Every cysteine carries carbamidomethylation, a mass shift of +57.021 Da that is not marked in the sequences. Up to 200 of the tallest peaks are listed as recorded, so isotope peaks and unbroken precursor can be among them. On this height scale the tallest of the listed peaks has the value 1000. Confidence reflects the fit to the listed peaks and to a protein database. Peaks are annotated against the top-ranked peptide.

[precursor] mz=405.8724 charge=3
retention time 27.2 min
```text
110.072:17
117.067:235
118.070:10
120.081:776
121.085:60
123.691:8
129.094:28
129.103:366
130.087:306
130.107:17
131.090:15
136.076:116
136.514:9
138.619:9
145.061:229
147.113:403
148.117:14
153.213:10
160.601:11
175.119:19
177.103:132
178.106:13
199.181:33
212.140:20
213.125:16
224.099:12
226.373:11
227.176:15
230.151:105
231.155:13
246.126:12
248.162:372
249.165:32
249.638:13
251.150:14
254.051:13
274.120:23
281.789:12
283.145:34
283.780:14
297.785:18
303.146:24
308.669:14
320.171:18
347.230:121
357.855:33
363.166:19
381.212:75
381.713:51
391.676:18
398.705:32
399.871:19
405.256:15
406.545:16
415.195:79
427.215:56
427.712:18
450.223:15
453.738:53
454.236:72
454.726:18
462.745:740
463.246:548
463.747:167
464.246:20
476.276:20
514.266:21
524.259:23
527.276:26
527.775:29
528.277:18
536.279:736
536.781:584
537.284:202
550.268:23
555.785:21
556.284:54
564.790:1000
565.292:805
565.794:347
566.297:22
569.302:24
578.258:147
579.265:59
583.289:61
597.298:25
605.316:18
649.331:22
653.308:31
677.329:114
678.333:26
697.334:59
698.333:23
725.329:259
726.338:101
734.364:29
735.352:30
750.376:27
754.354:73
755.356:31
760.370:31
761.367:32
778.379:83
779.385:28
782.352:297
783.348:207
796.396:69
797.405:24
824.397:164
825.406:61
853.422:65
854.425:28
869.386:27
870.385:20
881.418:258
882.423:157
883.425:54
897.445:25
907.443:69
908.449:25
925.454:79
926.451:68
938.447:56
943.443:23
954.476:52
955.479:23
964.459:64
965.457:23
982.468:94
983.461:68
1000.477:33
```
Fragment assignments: 147.11 is y1; 248.16 is y2; 347.23 is y3; 476.28 is y4; 605.32 is y5; 381.21 is y6++; 462.75 is y7++; 536.28 is y8++; 357.86 is y8+++; 564.79 is y9++; 145.06 is b2; 869.39 is b7; 129.10 is y1-H2O; 130.09 is y1-NH3; 230.15 is y2-H2O; 453.74 is y7-H2O++; 454.24 is y7-NH3++; 527.28 is y8-H2O++; 555.79 is y9-H2O++; 274.12 is b3-H2O; 117.07 is a2; 399.87 is precursor-H2O+++; 320.17 is internal YR; 415.20 is internal RQ[Deamidated]E; 514.27 is internal RQ[Deamidated]EV; 578.26 is internal YRQ[Deamidated]E; 120.08 is immonium F; 136.08 is immonium Y; 118.07 is a2 13C; 121.09 is immonium F 13C; 130.11 is y1-H2O 13C; 131.09 is y1-NH3 13C; 148.12 is y1 13C; 231.16 is y2-H2O 13C; 249.17 is y2 13C; 381.71 is y6++ 13C; 463.25 is y7++ 13C; 463.75 is y7++ 13C2; 464.25 is y7++ 13C3; 527.78 is y8-H2O++ 13C; 528.28 is y8-H2O++ 13C2; 536.78 is y8++ 13C; 537.28 is y8++ 13C2; 565.29 is y9++ 13C; 565.79 is y9++ 13C2; 566.30 is y9++ 13C3; 579.27 is internal YRQ[Deamidated]E 13C; 870.39 is b7 13C
Candidates:
#1 SGFYRQ[Deamidated]EVTK	99%
Modifications: deamidation on Q6
Calculated monoisotopic mass: 1214.5932 Da
Explained intensity: 70%
Source protein: Mitogen-activated protein kinase 12 (MAPK12, P53778)
Protein's organism: Homo sapiens
Measured neutral mass: 1214.595 Da
Residues whose order the peaks leave open: none

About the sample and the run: The sample was taken from Homo sapiens. The proteins had been digested by trypsin. These are HCD spectra.